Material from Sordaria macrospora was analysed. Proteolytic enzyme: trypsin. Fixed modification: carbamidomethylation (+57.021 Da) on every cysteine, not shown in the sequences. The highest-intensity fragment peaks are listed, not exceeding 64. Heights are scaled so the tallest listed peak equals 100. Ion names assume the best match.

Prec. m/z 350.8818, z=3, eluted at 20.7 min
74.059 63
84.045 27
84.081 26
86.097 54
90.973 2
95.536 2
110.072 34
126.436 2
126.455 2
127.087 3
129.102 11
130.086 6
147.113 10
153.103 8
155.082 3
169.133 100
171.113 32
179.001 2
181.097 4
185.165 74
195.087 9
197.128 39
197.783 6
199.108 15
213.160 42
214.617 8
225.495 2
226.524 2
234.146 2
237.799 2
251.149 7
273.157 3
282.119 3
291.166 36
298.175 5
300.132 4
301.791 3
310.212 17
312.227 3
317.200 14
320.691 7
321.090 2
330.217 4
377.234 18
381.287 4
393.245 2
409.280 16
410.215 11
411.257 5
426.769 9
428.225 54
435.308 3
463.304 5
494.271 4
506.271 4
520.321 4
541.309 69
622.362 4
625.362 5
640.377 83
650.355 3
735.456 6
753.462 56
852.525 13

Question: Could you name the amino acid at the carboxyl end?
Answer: Lysine, written K.

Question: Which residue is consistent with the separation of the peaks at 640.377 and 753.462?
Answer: The distance between the peaks is 113.085, which fits the residue mass of leucine or isoleucine (L/I), 113.084.

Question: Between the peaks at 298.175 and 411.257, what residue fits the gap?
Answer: Gap of 113.082 observed, consistent with residue mass 113.084 for leucine or isoleucine (L/I).

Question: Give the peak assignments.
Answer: y1(2+) 74.06, immonium K-NH3 84.08, immonium L/I 86.10, immonium H 110.07, y1-H2O 129.10, y1-NH3 130.09, y1 147.11, PV-CO internal 169.13, a2 171.11, b2-H2O 181.10, VL-CO internal 185.17, HG internal 195.09, PV internal 197.13, b2 199.11, VL internal 213.16, y4(2+) 214.62, y2 234.15, LH internal 251.15, y3-H2O 273.16, HGS internal 282.12, y3 291.17, b3 298.18, PVL internal 310.21, VLV internal 312.23, y9(3+) 317.20, y6(2+) 320.69, y7(2+) 377.23, b4-H2O 393.25, PVLV internal 409.28, y4-H2O 410.22, b4 411.26, y8(2+) 426.77, y4 428.23, LVLH internal 463.30, y5 541.31, y6-H2O 622.36, y6 640.38, y7-H2O 735.46, y7 753.46, y8 852.53

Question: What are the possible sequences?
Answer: TPVLVLHGSK
Estimated confidence: 0.99
Runners-up: none close